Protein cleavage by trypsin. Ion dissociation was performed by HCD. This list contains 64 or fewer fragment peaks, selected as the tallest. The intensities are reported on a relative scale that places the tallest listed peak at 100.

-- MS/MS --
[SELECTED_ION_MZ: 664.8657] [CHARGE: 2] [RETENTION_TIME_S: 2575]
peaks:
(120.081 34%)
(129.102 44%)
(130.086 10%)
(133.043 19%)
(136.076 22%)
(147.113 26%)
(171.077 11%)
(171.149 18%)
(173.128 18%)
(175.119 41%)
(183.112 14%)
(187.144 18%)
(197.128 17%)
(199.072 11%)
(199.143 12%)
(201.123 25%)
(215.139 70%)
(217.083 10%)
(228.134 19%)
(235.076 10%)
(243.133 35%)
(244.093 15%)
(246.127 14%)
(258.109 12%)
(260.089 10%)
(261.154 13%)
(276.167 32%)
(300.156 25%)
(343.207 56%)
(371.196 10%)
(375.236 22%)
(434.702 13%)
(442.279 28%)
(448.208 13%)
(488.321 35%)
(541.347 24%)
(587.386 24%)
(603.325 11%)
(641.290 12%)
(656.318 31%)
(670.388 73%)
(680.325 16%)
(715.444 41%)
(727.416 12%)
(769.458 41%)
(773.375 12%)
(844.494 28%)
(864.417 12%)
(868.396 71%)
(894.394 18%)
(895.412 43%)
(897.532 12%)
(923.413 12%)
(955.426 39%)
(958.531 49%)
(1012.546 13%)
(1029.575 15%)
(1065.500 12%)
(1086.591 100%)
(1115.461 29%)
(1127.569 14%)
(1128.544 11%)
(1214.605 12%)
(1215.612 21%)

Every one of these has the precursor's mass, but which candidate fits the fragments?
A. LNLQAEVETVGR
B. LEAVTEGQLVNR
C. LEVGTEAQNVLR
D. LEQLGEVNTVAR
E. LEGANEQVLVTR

E

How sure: 99%
Peak identities: 1086.591 is y10 | 215.139 is a2 | 958.531 is y8 | 175.119 is y1 | 715.444 is y6 | 488.321 is y4 | 243.133 is b2 | 276.167 is y2 | 844.494 is y7 | 300.156 is b3 | 587.386 is y5 | 375.236 is y3 | 1215.612 is y11 | 1029.575 is y9 | 1012.546 is y9-17 | 258.109 is int. EGA | 371.196 is b4
Probably mixed in: LTC[Carbamidomethyl]SPDFGYGGR/2 at m/z 665.30, with 656.318 is y6 | 868.396 is y8 | 955.426 is y9 | 1115.461 is y10